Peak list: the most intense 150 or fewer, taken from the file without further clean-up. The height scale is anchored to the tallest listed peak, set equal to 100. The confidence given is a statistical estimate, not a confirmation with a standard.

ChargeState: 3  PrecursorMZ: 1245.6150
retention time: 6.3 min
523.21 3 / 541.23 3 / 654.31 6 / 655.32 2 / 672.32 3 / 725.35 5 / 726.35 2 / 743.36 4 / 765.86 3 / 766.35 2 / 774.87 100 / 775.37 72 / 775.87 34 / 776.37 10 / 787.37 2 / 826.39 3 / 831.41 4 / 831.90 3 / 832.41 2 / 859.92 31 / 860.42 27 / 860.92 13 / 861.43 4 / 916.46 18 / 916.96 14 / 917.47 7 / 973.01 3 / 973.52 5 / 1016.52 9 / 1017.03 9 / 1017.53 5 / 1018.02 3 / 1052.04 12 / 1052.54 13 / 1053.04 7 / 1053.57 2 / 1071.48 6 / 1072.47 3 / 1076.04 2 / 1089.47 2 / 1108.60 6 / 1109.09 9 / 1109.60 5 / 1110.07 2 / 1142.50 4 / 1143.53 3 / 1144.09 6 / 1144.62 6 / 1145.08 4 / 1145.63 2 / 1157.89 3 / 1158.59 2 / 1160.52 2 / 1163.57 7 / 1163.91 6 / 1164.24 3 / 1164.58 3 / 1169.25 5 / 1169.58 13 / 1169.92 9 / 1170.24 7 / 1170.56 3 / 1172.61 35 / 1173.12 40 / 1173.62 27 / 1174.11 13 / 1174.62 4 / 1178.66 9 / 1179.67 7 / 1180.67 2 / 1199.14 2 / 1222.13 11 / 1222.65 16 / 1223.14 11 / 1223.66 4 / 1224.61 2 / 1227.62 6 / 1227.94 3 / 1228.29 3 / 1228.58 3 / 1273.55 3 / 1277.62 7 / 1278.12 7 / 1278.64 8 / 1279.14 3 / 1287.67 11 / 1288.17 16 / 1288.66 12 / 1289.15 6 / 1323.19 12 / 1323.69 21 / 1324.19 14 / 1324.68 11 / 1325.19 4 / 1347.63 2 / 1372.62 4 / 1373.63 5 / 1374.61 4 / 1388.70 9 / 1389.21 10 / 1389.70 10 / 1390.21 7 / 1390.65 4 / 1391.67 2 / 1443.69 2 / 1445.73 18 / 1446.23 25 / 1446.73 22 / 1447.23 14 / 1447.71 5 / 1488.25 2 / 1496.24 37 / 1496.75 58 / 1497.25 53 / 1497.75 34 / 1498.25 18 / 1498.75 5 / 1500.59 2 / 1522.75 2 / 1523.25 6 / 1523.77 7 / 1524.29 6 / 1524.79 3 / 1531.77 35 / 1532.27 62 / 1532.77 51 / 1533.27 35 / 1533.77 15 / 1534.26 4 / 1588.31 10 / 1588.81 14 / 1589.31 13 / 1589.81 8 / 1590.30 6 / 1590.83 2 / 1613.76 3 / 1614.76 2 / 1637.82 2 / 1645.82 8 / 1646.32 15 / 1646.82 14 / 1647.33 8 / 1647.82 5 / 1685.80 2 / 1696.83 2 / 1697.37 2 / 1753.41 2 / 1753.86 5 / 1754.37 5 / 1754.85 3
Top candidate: EVGGTDLATNMAMVGAIASILGIPSMESLEQ[Deamidated]SVRER picked at isotope +1
Assignment confidence: fairly confident, 90%
Mods: deamidation on Q31 | Elemental formula: C156H265N43O56S3 | Explained intensity: 80% | Bonds covered: 20 of 35 | Order taken from the database: E1-V2, G3-T5, P24-R36
Fragment annotation: 541.23 b6-H2O; 654.31 b7-H2O; 672.32 b7; 725.35 b8-H2O; 726.35 b8-H2O M+1; 743.36 b8; 765.86 y13-H2O++; 766.35 y13-NH3++; 774.87 y13++; 775.37 y13++ M+1; 775.87 y13++ M+2; 776.37 y13++ M+3; 826.39 b9-H2O; 831.41 y14++; 859.92 y15++; 860.42 y15++ M+1; 860.92 y15++ M+2; 861.43 y15++ M+3; 916.46 y16++; 916.96 y16++ M+1; 917.47 y16++ M+2; 973.01 y17++; 973.52 y17++ M+1; 1016.52 y18++; 1017.03 y18++ M+1; 1017.53 y18++ M+2; 1052.04 y19++; 1052.54 y19++ M+1; 1053.04 y19++ M+2; 1071.48 b11-H2O; 1089.47 b11; 1108.60 y20++; 1142.50 b12-H2O; 1144.09 y21++; 1160.52 b12; 1169.25 y34+++; 1169.58 y34+++ M+1; 1169.92 y34+++ M+2; 1170.24 y34+++ M+3; 1172.61 y22++; 1173.12 y22++ M+1; 1173.62 y22++ M+2; 1174.11 y22++ M+3; 1222.13 y23++; 1273.55 b13-H2O; 1287.67 y24++; 1288.17 y24++ M+1; 1288.66 y24++ M+2; 1323.19 y25++; 1323.69 y25++ M+1; 1324.19 y25++ M+2; 1324.68 y25++ M+3; 1347.63 y11-NH3; 1372.62 b14-H2O; 1373.63 b14-NH3; 1388.70 y26++; 1389.21 y26++ M+1; 1390.65 b14; 1445.73 y27++; 1446.23 y27++ M+1; 1446.73 y27++ M+2; 1447.23 y27++ M+3; 1496.24 y28++; 1496.75 y28++ M+1; 1497.25 y28++ M+2; 1497.75 y28++ M+3; 1522.75 y29-H2O++; 1523.25 y29-NH3++; 1531.77 y29++; 1532.27 y29++ M+1; 1532.77 y29++ M+2; 1533.27 y29++ M+3; 1588.31 y30++; 1588.81 y30++ M+1; 1589.31 y30++ M+2; 1589.81 y30++ M+3; 1613.76 b17-H2O; 1614.76 b17-H2O M+1; 1645.82 y31++; 1646.32 y31++ M+1; 1646.82 y31++ M+2; 1647.33 y31++ M+3; 1685.80 b18-NH3

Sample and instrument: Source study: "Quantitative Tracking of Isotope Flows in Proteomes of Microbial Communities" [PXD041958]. Conditions of this sample: organism: acid mine drainage microbial community; material: biofilm; time: time point 0; setting: laboratory bioreactor, 40 °C, aerobic. Proteins were proteolysed with trypsin. Fragmentation was carried out by CID, with LTQ Orbitrap Velos as the instrument.